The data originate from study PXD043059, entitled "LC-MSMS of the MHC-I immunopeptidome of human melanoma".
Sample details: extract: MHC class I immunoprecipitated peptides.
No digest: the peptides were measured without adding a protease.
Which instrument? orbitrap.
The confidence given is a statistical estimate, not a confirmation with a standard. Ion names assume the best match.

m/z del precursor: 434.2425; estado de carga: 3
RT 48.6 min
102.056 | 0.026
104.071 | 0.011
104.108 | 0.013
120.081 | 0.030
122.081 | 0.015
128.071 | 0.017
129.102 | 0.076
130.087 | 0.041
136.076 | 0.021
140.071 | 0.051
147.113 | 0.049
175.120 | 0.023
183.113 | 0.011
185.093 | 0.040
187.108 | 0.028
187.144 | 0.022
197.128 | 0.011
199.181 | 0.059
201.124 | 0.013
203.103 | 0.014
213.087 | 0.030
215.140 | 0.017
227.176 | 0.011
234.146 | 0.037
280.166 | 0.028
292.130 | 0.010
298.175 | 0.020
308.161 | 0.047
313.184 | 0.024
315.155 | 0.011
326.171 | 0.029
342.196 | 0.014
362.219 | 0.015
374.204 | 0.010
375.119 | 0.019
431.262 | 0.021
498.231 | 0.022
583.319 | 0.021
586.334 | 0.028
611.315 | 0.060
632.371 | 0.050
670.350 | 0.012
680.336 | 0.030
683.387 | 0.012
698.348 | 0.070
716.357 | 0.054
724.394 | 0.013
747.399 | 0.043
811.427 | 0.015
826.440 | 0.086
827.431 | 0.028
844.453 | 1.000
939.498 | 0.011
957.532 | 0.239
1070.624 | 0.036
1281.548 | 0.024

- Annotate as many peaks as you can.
  y(1): 147.113
y(2): 234.146
y(5): 632.371
y(6): 747.399
y(6)(2+): 374.204
y(7): 844.453
y(8): 957.532
y(9): 1070.624
y(10)(2+): 586.334
y(1)-H2O: 129.102
y(1)-NH3: 130.087
y(7)-H2O: 826.440
y(7)-NH3: 827.431
b(2)-H2O: 213.087
b(3)-H2O: 326.171
a(1): 102.056
a(2): 203.103
internal LS-H2O: 183.113
internal TI-CO: 187.144
internal TI-H2O: 197.128
internal IL-CO: 199.181
internal LS: 201.124
internal TI: 215.140
internal IL: 227.176
internal PDRE: 498.231
internal PDREL: 611.315
internal PDRELS: 698.348

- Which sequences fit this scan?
  * ETILPDRELSK (confidence 99%)

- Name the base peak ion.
  The signal at m/z 844.453 corresponds to y(7), namely the last 7 residues (PDRELSK), charge 1+.